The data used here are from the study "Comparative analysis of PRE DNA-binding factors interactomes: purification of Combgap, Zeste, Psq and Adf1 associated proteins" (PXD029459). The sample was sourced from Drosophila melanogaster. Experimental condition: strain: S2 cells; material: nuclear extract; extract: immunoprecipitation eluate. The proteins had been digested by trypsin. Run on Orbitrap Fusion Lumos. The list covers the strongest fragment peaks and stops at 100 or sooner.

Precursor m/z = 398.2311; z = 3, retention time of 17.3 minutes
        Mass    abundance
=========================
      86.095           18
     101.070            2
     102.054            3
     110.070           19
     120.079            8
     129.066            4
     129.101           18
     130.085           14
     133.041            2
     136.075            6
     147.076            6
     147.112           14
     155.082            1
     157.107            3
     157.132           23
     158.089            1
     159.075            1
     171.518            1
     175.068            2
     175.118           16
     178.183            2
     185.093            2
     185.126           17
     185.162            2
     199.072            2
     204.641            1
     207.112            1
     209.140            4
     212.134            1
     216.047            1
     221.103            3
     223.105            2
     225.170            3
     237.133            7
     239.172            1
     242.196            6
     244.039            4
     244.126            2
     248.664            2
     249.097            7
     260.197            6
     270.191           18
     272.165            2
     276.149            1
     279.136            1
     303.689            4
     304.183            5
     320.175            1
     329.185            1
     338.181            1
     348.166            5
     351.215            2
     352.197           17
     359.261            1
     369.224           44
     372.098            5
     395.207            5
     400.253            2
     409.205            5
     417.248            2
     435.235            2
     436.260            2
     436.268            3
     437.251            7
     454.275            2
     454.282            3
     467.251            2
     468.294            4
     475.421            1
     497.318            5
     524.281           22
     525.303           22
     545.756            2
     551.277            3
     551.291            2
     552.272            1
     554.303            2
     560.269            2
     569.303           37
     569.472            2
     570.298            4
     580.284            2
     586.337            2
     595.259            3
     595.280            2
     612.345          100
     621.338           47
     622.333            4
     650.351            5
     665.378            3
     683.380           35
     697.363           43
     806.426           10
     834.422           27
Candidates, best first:
#1 RLPSDQHVIK [very high]
PTMs: none | Theoretical neutral mass: 1191.6724 Da | Cleavages seen: 7 of 9 | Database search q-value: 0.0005 | From protein: Dynactin subunit 1 (DCTN1-p150, P13496) | Residues the ladder does not order: R1-L2, P3-S4
Peak labels: 86.095 -> Imm-L/I | 101.070 -> Imm-Q | 110.070 -> Imm-H | 129.101 -> y1-H2O | 130.085 -> y1-NH3 | 147.112 -> y1 | 175.118 -> b3-H2O(2+) | 242.196 -> a2 | 248.664 -> y4(2+) | 260.197 -> y2 | 270.191 -> b2 | 276.149 -> b5-H2O(2+) | 304.183 -> y5-NH3(2+) | 359.261 -> y3 | 409.205 -> b7-NH3(2+) | 436.268 -> b4-H2O | 437.251 -> b4-NH3 | 454.275 -> b4 | 467.251 -> b8(2+) | 551.291 -> b5-H2O | 552.272 -> b5-NH3 | 569.303 -> b5 | 697.363 -> b6 | 806.426 -> a7 | 834.422 -> b7